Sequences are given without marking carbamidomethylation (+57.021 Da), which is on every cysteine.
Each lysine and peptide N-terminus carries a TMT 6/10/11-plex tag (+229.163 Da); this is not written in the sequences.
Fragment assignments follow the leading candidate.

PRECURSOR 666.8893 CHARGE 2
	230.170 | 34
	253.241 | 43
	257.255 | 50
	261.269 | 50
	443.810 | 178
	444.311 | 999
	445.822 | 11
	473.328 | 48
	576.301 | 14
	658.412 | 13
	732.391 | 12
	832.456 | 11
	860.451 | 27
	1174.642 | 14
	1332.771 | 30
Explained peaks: 473.328 = y2 +PK, 658.412 = y4 +GQ, 576.301 = b3 +SQM, 732.391 = b5 +VG, 860.451 = b6 +Q, 832.456 = a6, 1332.771 = p, 230.170 = cleaved tag
First choice: SQMVGQPK (confidence 0.90)
Modified residues: only the fixed ones
Chemical formula: C52[13C]8H103N13[15N]2O16S
Mass error: +0.3 ppm
Explained intensity: 12%
Bonds covered: 4 of 7
Protein match: SLIT-ROBO Rho GTPase activating protein (MGAL_10B058231, A0A8B6C944)
Location: 481-488
Precursor neutral mass: 1331.764 Da

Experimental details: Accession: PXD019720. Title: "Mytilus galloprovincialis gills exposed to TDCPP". In terms of species, the sample is from Mytilus galloprovincialis. Conditions of this sample: run type: fraction series; material: gills; mixed conditions: control, solvent control (acetone) and TDCPP 10 µg/L at 7 and 28 days; extract: high pH reversed-phase peptide fraction; fraction: fraction 6. Digestion: trypsin. Analysis was carried out on LTQ Orbitrap Elite.